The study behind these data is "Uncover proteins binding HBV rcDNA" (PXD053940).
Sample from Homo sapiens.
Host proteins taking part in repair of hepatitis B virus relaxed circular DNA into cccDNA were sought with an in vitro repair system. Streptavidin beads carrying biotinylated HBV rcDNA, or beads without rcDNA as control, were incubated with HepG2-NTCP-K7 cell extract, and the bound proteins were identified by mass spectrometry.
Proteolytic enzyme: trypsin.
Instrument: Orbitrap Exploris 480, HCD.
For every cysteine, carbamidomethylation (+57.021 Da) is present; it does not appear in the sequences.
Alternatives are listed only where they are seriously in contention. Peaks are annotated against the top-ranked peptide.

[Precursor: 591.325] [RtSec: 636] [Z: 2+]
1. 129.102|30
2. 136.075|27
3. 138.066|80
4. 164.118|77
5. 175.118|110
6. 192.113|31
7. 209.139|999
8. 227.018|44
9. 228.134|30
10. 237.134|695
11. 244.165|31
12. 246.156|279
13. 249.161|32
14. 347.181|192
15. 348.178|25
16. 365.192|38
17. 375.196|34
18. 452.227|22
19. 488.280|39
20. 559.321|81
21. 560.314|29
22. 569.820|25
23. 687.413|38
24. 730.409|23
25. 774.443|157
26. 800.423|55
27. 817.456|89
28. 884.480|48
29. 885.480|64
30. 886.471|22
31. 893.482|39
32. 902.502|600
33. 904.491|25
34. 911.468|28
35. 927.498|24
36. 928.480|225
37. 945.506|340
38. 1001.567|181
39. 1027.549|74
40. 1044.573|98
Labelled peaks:
175.12  y1
209.14  a2
228.13  internal VQ
237.13  b2
246.16  y2
347.18  b3-H2O
365.19  b3
375.20  y3
452.23  b4
488.28  y4
559.32  y5
730.41  y6
800.42  y7-NH3
817.46  y7
927.50  y8-H2O
928.48  y8-NH3
945.51  y8
1027.55  y9-NH3
1044.57  y9
Best match: HVQSK[Carbamyl]AIEAR - 0.90
Mods: carbamylation on K5
Calculated monoisotopic mass: 1180.6313 Da
Share of listed intensity explained: 68%
Bond coverage: 9 of 9
Source protein: Spectrin alpha chain, non-erythrocytic 1 (SPTAN1, Q13813)
Taxon: Homo sapiens
Order not shown by the fragments: none